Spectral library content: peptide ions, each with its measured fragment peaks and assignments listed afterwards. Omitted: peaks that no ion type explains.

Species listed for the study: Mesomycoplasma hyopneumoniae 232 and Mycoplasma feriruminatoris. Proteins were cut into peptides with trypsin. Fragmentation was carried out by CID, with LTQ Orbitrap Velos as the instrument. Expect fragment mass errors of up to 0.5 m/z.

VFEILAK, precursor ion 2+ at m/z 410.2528
573.36|100 = y5
219.07|35 = a2
720.42|26 = y6
574.35|25 = y5 M+1
247.06|24 = b2
444.33|9 = y4
721.40|9 = y6 M+1
120.00|6 = imm(F)
376.13|4 = b3
331.18|3 = y3
218.09|3 = y2
360.65|3 = y6²⁺
445.28|2 = y4 M+1
555.31|2 = y5-H2O
602.32|2 = b5
489.28|2 = b4
673.39|1 = b6
147.08|1 = y1
Estimated confidence: almost certain, 99%

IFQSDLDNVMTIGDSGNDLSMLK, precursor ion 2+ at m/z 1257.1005
1136.56|100 = y11
1137.51|42 = y11 M+1
1350.76|35 = y13
1481.80|35 = y14
1482.84|26 = y14 M+1
1351.69|19 = y13 M+1
1359.69|17 = b12-H2O
1032.61|15 = b9
1360.67|14 = b12-H2O M+1
964.51|13 = y9
1377.77|13 = b12
1378.68|10 = b12 M+1
965.48|8 = y9 M+1
1079.44|7 = y10
1163.68|6 = b10
1809.89|6 = y17
1810.94|5 = y17 M+1
1014.57|5 = b9-H2O
877.43|4 = y8
1580.78|4 = y15
1033.56|4 = b9 M+1
1463.82|4 = y14-H2O
1581.75|4 = y15 M+1
916.47|3 = b8-NH3
1145.52|3 = b10-H2O
933.43|3 = b8
1695.02|3 = y16
1164.63|3 = b10 M+1
1146.48|2 = b10-H2O M+1
1332.63|2 = y13-H2O
1549.86|2 = b14
Estimated confidence: almost certain, 99%

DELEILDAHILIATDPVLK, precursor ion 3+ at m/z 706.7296
816.79|100 = y15²⁺
760.25|95 = y14²⁺
881.43|95 = y16²⁺
743.54|83 = y7
632.07|68 = b11²⁺
672.43|64 = y6
774.80|59 = b14²⁺
724.35|56 = b13²⁺
937.99|54 = y17²⁺
856.72|51 = y8
744.52|31 = y7 M+1
673.45|27 = y6 M+1
456.43|25 = y4
600.33|23 = b5
838.55|22 = y8-H2O
646.31|21 = y12²⁺
571.40|21 = y5
487.32|18 = b4
519.00|16 = b9²⁺
245.10|16 = b2
765.47|15 = b14-H2O²⁺
1149.75|12 = b10
823.18|11 = b15-H2O²⁺
839.64|10 = y8-H2O M+1
1036.67|10 = b9
572.43|9 = y5 M+1
832.07|9 = b15²⁺
969.79|9 = y9
Estimated confidence: almost certain, 99%

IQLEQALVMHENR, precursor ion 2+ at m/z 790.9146
686.28|100 = y5
555.25|52 = y4
898.44|52 = y7
969.59|49 = y8
670.49|40 = y11²⁺
1097.54|32 = y9
1339.71|28 = y11
1226.61|22 = y10
687.29|21 = y5 M+1
725.62|19 = y12-H2O²⁺
1340.69|17 = y11 M+1
970.48|17 = y8 M+1
899.42|15 = y7 M+1
1098.52|13 = y9 M+1
1227.59|13 = y10 M+1
418.19|11 = y3
895.48|11 = b8
683.39|11 = b6
734.59|11 = y12²⁺
556.24|11 = y4 M+1
1163.60|9 = b10
289.09|8 = y2
1292.79|8 = b11
666.40|8 = b6-NH3
1080.58|7 = y9-NH3
1026.59|6 = b9
242.03|6 = b2
1293.79|6 = b11 M+1
669.28|5 = y5-NH3
538.24|5 = y4-NH3
484.30|5 = b4
355.19|5 = b3
1406.75|4 = b12
613.69|4 = y10²⁺
537.29|4 = y4-H2O
684.54|4 = b6 M+1
1164.73|3 = b10 M+1
665.36|3 = b6-H2O
549.28|3 = y9²⁺
1027.61|3 = b9 M+1
419.11|3 = y3 M+1
878.60|3 = b8-NH3
881.44|3 = y7-NH3
Estimated confidence: almost certain, 99%

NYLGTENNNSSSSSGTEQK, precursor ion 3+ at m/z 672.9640
814.03|100 = y16²⁺
870.58|89 = y17²⁺
391.20|83 = b3
562.32|61 = y5
823.35|59 = y8
910.50|57 = y9
736.37|53 = y7
250.07|38 = a2
554.19|32 = b10²⁺
386.24|30 = y3-H2O
613.43|29 = y12²⁺
631.31|22 = y6-H2O
499.37|20 = y10²⁺
997.38|19 = y10
549.23|17 = b5
455.64|17 = y9²⁺
824.38|16 = y8 M+1
785.65|16 = y15²⁺
505.28|16 = y4
Estimated confidence: almost certain, 99%